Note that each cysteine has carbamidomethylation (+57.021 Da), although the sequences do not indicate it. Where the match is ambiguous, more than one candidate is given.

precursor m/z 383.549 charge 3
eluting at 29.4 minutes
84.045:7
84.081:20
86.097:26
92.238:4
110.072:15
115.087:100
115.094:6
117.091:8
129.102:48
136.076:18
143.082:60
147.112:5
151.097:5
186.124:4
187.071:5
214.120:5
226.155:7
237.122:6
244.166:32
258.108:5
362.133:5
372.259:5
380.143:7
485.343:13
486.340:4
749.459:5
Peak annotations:
115.09 → a2
143.08 → b2
129.10 → y1-H2O
244.17 → y2
86.10 → L/I immonium
84.08 → K-NH3 immonium
136.08 → Y immonium
485.34 → y4
226.16 → y2-H2O
380.14 → internal DTY
372.26 → y3
147.11 → y1
362.13 → internal DTY-H2O
258.11 → internal AAD
214.12 → b3
749.46 → y6
187.07 → internal AD
186.12 → a3
Peptide: AAAADTYLKPK
Chance of being right: 99%
Chemical formula: C52H85N13O16
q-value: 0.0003
Measured neutral mass: 1147.625 Da
Order not fixed by the main ion series: A4-D5, T6-Y7

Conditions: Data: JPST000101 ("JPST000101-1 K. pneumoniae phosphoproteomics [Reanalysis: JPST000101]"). Species: Klebsiella pneumoniae. Recorded for this sample: extract: phosphopeptide enrichment. Digestion enzyme: trypsin. MS instrument: TripleTOF 5600.